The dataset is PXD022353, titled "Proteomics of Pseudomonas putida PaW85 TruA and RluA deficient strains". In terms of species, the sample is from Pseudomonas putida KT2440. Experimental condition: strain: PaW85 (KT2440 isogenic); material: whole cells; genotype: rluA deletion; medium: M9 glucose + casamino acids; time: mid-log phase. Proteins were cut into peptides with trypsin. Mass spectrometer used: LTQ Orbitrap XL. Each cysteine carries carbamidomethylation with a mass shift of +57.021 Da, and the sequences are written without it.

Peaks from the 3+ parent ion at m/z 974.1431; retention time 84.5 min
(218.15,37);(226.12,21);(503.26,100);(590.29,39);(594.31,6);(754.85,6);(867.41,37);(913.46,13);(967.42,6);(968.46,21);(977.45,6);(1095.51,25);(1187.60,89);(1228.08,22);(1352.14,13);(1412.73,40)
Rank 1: SLQHGSDNQKPQTSPQPQVCGSIIDAK, low, 60%
Observed mass: 2919.407 Da
Labelled peaks:
218.15	y2
226.12	PQ internal
594.31	y11^2
754.85	b14^2
867.41	b16^2
913.46	y17^2
967.42	b9
968.46	precursor-NH3^3
1095.51	b10
1187.60	y11
1228.08	y23^2
1352.14	b25^2
1412.73	y13